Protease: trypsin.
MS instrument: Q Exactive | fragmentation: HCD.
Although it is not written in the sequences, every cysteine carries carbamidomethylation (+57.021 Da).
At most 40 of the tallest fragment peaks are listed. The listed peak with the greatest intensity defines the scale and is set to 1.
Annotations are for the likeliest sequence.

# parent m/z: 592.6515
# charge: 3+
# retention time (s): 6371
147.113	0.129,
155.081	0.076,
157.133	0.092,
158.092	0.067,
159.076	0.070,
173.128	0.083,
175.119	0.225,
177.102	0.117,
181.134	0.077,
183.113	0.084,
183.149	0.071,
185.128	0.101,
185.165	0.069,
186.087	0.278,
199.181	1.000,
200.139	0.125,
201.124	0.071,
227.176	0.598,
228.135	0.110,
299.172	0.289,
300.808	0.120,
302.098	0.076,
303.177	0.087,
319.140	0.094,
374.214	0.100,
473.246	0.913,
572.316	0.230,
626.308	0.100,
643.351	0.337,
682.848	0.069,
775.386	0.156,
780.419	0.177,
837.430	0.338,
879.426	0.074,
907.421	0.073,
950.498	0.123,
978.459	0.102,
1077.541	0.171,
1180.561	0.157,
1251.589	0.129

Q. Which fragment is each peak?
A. y1 +R = 175.119, y4 +PNS = 473.246, y5 +V = 572.316, y6 +A = 643.351, y7 +H = 780.419, y8 +G = 837.430, y9 +L = 950.498, y11 +DD = 1180.561, y12 +A = 1251.589, y12^2 = 626.308, y13^2 +L = 682.848, y15^2 +AN = 775.386, b2 +LL = 227.176, y1-NH3 = 158.092, a2 = 199.181, LA-CO internal = 157.133, LA internal = 185.128, AN internal = 186.087, NL-CO internal = 200.139, NL internal = 228.135, LAN internal = 299.172, ADD internal = 302.098

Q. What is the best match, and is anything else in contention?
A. LLANLADDLGHAVPNSR 99%

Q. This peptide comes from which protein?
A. Large ribosomal subunit protein mL50 (ENSRNOG00000068816, A0A8I6AF38), residues 136 to 152 (not unique: other genes encoding it, 1).

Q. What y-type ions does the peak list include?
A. y1, y4, y5, y6, y7, y8, y9, y11, y12, y13 and y15.

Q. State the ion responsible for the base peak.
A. Ion: a2. m/z: 199.181. Corresponds to the first 2 residues (LL), charge 1+, minus CO.